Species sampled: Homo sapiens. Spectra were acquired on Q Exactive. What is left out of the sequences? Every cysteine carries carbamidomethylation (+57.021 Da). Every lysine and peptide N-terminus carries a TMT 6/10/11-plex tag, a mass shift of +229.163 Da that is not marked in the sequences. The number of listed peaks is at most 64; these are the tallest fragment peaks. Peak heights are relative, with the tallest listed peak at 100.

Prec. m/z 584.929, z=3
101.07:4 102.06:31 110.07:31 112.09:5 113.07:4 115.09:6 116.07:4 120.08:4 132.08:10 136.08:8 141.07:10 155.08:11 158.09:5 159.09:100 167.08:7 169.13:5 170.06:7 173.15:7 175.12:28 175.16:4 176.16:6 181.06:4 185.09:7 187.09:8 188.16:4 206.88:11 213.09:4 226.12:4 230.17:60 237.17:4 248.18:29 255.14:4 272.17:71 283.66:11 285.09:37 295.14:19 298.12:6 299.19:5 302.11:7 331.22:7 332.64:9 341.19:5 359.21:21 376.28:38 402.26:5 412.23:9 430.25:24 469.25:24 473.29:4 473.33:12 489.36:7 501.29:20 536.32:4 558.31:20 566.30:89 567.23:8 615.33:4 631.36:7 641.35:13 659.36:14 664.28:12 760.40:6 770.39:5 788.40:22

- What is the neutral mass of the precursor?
  1751.765 Da, calculated as (m/z − 1.00728) × 3.

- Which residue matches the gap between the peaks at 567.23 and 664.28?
  With a residue mass of 97.05, proline (P) matches the gap of 97.05.

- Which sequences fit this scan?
  * EAAGTEWDPGAS[+79.9663]PR - confident, 99%

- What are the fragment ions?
  102.06 -> immonium E | 112.09 -> immonium R-17 | 155.08 -> internal PG | 158.09 -> y1-17 | 159.09 -> immonium W | 175.12 -> y1 | 185.09 -> internal DP-28 | 213.09 -> internal DP | 226.12 -> internal PGA | 230.17 -> tag ion | 255.14 -> y2-17 | 272.17 -> y2 | 283.66 -> y6-98^2 | 302.11 -> internal WD | 331.22 -> a1 | 332.64 -> y6^2 | 341.19 -> y3-98 | 359.21 -> b1 | 402.26 -> a2 | 430.25 -> b2 | 469.25 -> y5-98 | 473.29 -> a3 | 501.29 -> b3 | 558.31 -> b4 | 566.30 -> y6-98 | 567.23 -> y5 | 631.36 -> a5 | 641.35 -> b5-18 | 659.36 -> b5 | 664.28 -> y6 | 760.40 -> a6 | 770.39 -> b6-18 | 788.40 -> b6

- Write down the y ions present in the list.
  y1, y2, y5 and y6.